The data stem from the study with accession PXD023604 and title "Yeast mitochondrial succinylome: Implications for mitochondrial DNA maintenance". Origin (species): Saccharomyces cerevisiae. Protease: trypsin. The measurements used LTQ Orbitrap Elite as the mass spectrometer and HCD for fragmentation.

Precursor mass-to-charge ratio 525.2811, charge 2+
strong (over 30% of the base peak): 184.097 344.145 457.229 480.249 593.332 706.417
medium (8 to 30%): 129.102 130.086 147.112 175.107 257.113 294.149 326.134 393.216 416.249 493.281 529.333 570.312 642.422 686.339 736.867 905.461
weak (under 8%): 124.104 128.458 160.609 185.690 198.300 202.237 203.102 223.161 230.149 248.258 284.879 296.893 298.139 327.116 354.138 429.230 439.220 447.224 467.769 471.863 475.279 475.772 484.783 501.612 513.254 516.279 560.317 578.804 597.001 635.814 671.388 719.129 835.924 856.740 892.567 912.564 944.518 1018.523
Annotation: 147.11 is y1 +K, 294.15 is y2 +M(+15.99), 393.22 is y3 +V, 480.25 is y4 +S, 593.33 is y5 +L, 706.42 is y6 +L, 467.77 is y7^2 +K(+100.02), 344.15 is b2 +DK(+100.02), 457.23 is b3 +L, 570.31 is b4 +L, 129.10 is y1-H2O, 130.09 is y1-NH3, 230.15 is y2-CH4SO, 416.25 is y4-CH4SO, 529.33 is y5-CH4SO, 642.42 is y6-CH4SO, 326.13 is b2-H2O, 327.12 is b2-NH3, 439.22 is b3-H2O, 429.23 is a3, 493.28 is precursor-CH4SO^2, 516.28 is precursor-H2O^2, 447.22 is int LSVM(+15.99)
Rank 1: DK(+100.02)LLSVM(+15.99)K, probability 0.90
Chemical formula: C45H80N10O16S
Calculated mass: 1048.5474 Da
Precursor error: +0.2 ppm
Explained intensity: 69%
Cleavages seen: 7 of 7
Protein match: ATP synthase subunit gamma, mitochondrial (ATP3, P38077)
Protein's organism: Saccharomyces cerevisiae
Measured neutral mass: 1048.548 Da